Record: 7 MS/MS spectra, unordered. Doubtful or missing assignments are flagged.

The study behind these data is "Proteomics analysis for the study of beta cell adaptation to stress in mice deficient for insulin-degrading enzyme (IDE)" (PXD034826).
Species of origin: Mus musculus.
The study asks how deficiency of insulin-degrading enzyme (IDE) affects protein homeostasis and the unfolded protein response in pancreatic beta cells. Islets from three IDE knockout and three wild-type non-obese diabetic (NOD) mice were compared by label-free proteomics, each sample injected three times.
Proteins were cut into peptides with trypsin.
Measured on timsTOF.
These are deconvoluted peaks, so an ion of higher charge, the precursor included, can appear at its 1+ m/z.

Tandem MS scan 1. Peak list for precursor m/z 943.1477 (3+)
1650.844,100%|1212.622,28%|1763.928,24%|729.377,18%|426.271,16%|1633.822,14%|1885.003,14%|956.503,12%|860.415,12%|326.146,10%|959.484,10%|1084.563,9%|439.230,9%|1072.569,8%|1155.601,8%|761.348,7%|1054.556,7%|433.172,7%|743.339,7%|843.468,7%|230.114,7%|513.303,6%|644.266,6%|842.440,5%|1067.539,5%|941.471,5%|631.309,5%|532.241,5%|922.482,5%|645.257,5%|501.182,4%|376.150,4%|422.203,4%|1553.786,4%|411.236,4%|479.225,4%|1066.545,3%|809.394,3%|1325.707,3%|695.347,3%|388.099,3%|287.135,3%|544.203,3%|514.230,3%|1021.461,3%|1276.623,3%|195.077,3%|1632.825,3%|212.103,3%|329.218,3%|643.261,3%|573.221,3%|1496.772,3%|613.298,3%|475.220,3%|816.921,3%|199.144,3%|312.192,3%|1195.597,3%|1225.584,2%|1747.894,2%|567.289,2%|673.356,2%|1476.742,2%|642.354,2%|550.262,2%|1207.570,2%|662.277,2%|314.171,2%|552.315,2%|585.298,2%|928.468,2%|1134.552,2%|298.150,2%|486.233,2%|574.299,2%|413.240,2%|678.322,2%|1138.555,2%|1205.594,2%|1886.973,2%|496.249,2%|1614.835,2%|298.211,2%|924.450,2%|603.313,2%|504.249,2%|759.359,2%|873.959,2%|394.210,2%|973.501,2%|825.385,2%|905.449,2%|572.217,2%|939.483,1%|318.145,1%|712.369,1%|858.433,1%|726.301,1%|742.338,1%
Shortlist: unknown

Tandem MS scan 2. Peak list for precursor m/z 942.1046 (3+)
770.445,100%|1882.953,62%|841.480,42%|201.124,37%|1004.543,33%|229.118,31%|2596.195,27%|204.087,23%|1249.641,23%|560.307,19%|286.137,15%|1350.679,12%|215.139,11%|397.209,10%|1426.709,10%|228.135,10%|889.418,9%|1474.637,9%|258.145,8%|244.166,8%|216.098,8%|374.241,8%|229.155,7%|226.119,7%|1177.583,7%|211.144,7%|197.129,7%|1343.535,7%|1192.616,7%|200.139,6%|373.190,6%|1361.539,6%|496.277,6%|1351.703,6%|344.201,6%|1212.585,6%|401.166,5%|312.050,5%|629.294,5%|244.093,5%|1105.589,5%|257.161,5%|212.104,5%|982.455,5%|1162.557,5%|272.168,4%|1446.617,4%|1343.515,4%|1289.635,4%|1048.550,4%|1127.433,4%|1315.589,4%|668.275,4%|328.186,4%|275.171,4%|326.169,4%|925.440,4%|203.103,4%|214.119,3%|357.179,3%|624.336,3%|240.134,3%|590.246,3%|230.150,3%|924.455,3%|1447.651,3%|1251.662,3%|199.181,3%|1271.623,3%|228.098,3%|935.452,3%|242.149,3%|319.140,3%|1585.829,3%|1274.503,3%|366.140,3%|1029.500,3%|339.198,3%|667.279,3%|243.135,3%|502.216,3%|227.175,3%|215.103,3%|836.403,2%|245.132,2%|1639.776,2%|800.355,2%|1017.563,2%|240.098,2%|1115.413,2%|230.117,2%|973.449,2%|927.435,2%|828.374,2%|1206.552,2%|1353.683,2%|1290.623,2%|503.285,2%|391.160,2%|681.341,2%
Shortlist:
1. VEGDTC[Carbamidomethyl]SLNEFSITGSTYAPIGEVQK with a sodium ion in place of a proton (+21.982 Da); the site is not settled | 90%
Species: Mus musculus
Interpreted peaks:
197.129 → int(IT-H2O)
200.139 → int(LN-CO)
201.124 → a2
211.144 → int(PI)
215.139 → int(IT)
228.135 → int(LN)
229.118 → b2
257.161 → y2-H2O
258.145 → a3
275.171 → y2
286.137 → b3
357.179 → int(EVQ)
374.241 → y3
397.209 → int(PIGE)
401.166 → b4
496.277 → int(PIGEV)
502.216 → b5
503.285 → y4
560.307 → y5
624.336 → int(PIGEVQ)
770.445 → y7
841.480 → y8
973.449 → y18-NH3++
1004.543 → y9
1029.500 → y19-H2O++
1105.589 → y10
1127.433 → b10
1192.616 → y11
1212.585 → y22++
1249.641 → y12
1274.503 → b11
1343.515 → b12-H2O
1350.679 → y13
1361.539 → b12
1446.617 → a13
1474.637 → b13
2596.195 → y24

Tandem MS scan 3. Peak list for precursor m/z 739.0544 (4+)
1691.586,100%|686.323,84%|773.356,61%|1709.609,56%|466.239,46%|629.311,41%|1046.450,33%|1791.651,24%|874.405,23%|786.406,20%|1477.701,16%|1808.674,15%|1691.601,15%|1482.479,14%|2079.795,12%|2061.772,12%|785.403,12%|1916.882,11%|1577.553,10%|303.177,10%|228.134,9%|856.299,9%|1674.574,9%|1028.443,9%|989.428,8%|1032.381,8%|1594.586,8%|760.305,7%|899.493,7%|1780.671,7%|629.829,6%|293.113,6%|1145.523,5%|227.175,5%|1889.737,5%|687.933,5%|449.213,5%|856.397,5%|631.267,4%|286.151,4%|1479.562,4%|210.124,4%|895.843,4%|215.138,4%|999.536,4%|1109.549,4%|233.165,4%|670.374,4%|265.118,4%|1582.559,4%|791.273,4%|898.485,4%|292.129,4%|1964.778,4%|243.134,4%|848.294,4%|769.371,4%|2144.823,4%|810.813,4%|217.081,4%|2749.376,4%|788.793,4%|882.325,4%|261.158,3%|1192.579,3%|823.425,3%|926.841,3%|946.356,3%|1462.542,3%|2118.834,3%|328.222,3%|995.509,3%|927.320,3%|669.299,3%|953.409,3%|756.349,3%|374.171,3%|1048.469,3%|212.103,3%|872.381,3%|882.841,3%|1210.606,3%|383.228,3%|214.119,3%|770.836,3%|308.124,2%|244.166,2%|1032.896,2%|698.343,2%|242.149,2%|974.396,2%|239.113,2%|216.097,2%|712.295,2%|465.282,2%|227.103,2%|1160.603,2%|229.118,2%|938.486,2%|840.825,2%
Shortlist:
1. QVYEEEYGSNLEDDVVGDTSGYYQR + a calcium ion in place of two protons (+37.947 Da) (site open) | 90%
Species: Mus musculus
Interpreted peaks:
210.124 → b2-H2O
215.138 → int(LE-CO)
217.081 → int(DT)
228.134 → b2
243.134 → int(LE)
265.118 → int(EY-CO)
286.151 → y2-NH3
292.129 → int(YQ)
293.113 → int(EY)
303.177 → y2
308.124 → int(YGS)
374.171 → b3-NH3
449.213 → y3-NH3
466.239 → y3
629.311 → y4
669.299 → y5-NH3
686.323 → y5
773.356 → y6
856.397 → y7-H2O
874.405 → y7
989.428 → y8
1028.443 → y9-H2O
1046.450 → y9
1145.523 → y10
1462.542 → b12-NH3
1479.562 → b12
1577.553 → b13-NH3
1594.586 → b13
1691.601 → b14-H2O
1709.609 → b14
1780.671 → a15
1791.651 → b15-NH3
1808.674 → b15
1889.737 → b16-H2O
1964.778 → b17
2061.772 → b18-H2O
2079.795 → b18

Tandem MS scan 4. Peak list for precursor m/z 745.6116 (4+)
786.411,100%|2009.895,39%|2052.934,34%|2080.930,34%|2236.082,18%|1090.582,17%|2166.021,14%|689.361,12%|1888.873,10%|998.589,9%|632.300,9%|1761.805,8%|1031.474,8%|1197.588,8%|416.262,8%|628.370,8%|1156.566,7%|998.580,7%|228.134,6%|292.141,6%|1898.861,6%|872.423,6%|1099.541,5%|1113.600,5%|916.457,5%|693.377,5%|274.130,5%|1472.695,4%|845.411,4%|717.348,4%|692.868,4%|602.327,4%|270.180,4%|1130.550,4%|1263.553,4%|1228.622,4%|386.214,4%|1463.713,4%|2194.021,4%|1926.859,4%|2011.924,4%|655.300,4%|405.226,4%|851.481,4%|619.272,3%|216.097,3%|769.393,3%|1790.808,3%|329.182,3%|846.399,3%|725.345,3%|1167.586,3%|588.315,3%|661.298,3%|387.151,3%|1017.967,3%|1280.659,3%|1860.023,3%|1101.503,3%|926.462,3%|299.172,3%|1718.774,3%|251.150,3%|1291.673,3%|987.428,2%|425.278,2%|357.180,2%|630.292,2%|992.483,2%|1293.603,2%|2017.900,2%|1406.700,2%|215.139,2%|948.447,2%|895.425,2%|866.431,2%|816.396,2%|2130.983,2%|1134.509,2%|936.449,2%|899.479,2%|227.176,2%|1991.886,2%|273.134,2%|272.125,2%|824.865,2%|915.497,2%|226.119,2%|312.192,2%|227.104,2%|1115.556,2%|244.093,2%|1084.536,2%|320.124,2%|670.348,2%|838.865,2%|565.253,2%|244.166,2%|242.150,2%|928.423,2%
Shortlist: no peptide assigned

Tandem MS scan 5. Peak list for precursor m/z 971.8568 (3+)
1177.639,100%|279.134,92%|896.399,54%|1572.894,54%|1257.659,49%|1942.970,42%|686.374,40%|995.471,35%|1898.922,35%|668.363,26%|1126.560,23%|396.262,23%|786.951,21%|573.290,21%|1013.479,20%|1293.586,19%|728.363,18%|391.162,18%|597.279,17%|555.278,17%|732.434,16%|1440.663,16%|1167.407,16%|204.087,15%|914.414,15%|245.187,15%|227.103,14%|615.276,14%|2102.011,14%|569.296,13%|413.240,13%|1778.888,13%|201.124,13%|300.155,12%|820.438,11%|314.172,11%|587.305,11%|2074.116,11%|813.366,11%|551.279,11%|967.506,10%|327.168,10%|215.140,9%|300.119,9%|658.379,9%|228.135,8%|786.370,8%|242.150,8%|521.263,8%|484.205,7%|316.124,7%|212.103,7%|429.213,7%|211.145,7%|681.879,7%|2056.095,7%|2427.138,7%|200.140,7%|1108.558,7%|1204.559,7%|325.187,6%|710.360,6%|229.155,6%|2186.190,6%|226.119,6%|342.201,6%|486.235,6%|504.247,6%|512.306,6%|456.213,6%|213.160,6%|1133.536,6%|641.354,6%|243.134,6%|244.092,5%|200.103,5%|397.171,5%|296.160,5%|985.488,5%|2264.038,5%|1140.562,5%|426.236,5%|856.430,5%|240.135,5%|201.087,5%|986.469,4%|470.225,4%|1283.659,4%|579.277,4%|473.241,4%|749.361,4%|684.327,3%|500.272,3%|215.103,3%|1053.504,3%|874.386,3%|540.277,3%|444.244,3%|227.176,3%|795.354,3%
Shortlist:
1. IGEWELIQESGVPLK[Carbamidomethyl]PLFGPGYTGIR | 40%
2. other | 60%
Interpreted peaks:
212.103 → int(GPG)
300.155 → b3
396.262 → int(PLK[Carbamidomethyl])
429.213 → int(WEL)
486.235 → b4
615.276 → b5
681.879 → y12++
710.360 → b6-H2O
728.363 → b6
786.951 → y14++
820.438 → y8
967.506 → y9
1177.639 → y11
1572.894 → y14
2056.095 → y19-NH3
2186.190 → y20

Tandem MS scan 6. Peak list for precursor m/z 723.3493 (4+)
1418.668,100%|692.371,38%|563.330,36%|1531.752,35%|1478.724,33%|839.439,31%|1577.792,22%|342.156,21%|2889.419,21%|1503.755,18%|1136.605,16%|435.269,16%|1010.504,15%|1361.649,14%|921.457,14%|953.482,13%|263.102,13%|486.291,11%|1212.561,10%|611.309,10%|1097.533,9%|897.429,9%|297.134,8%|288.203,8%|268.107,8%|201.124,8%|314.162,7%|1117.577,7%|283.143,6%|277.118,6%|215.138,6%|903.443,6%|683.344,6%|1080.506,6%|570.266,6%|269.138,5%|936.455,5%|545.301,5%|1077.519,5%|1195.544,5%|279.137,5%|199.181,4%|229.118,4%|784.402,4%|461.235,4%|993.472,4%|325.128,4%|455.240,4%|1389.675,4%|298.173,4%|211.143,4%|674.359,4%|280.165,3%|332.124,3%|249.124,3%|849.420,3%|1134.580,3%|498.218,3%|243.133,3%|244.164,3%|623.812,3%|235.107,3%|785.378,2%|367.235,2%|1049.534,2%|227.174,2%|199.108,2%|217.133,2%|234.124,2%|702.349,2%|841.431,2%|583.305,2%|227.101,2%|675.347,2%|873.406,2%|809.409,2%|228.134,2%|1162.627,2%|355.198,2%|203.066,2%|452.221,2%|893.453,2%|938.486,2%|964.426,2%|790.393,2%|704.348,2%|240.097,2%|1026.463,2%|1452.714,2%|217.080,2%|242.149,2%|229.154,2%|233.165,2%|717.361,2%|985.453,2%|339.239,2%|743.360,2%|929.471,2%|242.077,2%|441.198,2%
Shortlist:
1. [Carbamidomethyl]-FHLDLTHPVEDGIFDSGNFEQFLR | 65%
2. FH[Carbamidomethyl]LDLTHPVEDGIFDSGNFEQFLR | 10%
3. other | 25%
Interpreted peaks (best match):
201.124 → int(LD-CO)
203.066 → int(DS)
215.138 → int(LT)
229.118 → int(LD)
235.107 → int(FD-CO)
249.124 → int(FE-CO)
263.102 → int(FD)
277.118 → int(FE)
288.203 → y2
314.162 → a2
342.156 → b2
435.269 → y3
441.198 → int(PVED)
455.240 → b3
461.235 → b7++
498.218 → int(PVEDG)
563.330 → y4
570.266 → b4
623.812 → b10++
674.359 → y5-H2O
675.347 → y5-NH3
683.344 → b5
692.371 → y5
784.402 → b6
839.439 → y6
897.429 → b15++
903.443 → b7-H2O
921.457 → b7
936.455 → y7-NH3
953.482 → y7
993.472 → y8-NH3
1010.504 → y8
1080.506 → y9-NH3
1097.533 → y9
1117.577 → b9
1195.544 → y10-NH3
1212.561 → y10
1361.649 → b11
1418.668 → b12
1503.755 → a13
1531.752 → b13

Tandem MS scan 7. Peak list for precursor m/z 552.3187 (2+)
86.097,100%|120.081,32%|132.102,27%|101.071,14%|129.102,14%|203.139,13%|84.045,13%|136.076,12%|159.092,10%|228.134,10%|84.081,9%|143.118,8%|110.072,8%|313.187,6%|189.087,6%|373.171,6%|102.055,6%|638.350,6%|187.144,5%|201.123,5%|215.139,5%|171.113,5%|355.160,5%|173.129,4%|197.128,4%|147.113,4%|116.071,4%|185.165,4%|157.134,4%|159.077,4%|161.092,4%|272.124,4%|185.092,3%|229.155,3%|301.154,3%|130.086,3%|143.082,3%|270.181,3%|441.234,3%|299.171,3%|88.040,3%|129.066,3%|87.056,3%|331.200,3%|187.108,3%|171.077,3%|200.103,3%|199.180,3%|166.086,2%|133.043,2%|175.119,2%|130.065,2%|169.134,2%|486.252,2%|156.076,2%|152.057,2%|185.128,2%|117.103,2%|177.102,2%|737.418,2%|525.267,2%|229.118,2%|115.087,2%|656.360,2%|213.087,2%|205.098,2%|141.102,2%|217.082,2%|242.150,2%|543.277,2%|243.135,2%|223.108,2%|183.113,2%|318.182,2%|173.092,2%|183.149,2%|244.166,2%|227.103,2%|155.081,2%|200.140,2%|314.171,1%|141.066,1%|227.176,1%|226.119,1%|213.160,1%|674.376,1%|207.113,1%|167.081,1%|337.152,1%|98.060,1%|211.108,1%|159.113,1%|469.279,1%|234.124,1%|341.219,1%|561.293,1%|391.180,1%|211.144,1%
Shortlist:
1. STTTIGLVQAL | 99%
Calculated mass: 1102.6234 Da | Error: -0.5 ppm | Matched intensity: 44% | Cleavages seen: 7 of 10 | Species: Mus musculus | Order not fixed by the main ion series: S1-T2, I5-G6
Interpreted peaks:
84.045 → Q-NH3 immonium
86.097 → L/I immonium
101.071 → Q immonium
132.102 → y1
161.092 → a2
171.077 → b2-H2O
185.128 → y2-H2O
189.087 → b2
203.139 → y2
270.181 → int(GLV)
272.124 → b3-H2O
299.171 → int(VQA)
313.187 → y3-H2O
314.171 → y3-NH3
331.200 → y3
341.219 → int(LVQ)
373.171 → b4-H2O
391.180 → b4
486.252 → b5-H2O
543.277 → b6-H2O
561.293 → b6
656.360 → b7-H2O
674.376 → b7